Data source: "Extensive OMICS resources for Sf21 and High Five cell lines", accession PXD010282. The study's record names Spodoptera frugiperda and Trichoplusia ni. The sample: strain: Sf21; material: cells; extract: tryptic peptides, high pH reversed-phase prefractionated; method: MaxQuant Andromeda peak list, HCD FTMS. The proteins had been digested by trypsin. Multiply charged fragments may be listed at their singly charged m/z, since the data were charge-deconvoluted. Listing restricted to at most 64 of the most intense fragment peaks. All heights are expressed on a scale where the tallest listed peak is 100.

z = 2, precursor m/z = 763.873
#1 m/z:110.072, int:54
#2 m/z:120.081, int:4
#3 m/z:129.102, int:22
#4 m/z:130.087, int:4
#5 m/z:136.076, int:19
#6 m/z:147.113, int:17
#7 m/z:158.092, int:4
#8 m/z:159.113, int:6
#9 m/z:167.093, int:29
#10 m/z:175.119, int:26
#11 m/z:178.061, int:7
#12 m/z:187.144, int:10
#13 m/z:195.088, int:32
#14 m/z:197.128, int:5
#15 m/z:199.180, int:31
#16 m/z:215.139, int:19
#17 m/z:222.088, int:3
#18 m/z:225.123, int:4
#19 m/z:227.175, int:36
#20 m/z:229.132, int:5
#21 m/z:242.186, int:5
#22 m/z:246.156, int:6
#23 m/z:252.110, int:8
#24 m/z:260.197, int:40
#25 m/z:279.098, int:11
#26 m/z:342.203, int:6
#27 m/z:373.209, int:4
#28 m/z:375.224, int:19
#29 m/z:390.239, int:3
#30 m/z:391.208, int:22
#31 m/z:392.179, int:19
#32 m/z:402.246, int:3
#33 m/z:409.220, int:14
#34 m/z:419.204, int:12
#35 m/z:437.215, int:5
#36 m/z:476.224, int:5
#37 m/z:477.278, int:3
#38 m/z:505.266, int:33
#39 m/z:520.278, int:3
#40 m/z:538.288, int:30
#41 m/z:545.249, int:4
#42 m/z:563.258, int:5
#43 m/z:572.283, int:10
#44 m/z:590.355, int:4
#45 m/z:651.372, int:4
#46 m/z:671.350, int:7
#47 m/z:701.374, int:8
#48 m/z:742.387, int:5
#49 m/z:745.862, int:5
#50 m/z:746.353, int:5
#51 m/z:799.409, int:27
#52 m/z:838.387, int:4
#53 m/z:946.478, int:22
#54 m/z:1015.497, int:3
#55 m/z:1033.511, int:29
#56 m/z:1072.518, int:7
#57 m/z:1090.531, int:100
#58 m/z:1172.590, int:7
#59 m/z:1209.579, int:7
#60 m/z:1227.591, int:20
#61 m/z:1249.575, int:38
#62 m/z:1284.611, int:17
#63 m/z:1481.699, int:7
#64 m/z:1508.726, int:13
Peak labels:
ion	m/z
y1	175.12
y2	246.16
y3	409.22
y4	572.28
y5	671.35
y6	742.39
y7	799.41
y8	946.48
y9	1033.51
y10	1090.53
y11	1227.59
y12	1284.61
b4	437.22
y1-NH3	158.09
y2-NH3	229.13
y3-H2O	391.21
y9-H2O	1015.50
y10-H2O	1072.52
y11-H2O	1209.58
b2-H2O	225.12
b4-H2O	419.20
b5-H2O	476.22
b6-H2O	563.26
b9-H2O	838.39
a2	215.14
internal GH-CO	167.09
internal GH	195.09
internal GHG	252.11
imm(H)	110.07
imm(F)	120.08
imm(Y)	136.08
ID: EIGHGSFGAVYYAR
Estimated probability: 99%
Lower-ranked matches: none found
Mods: none
Monoisotopic mass: 1525.7314 Da
Intensity explained: 56%
Observed mass: 1525.731 Da
Residues whose order the peaks leave open: E1-I2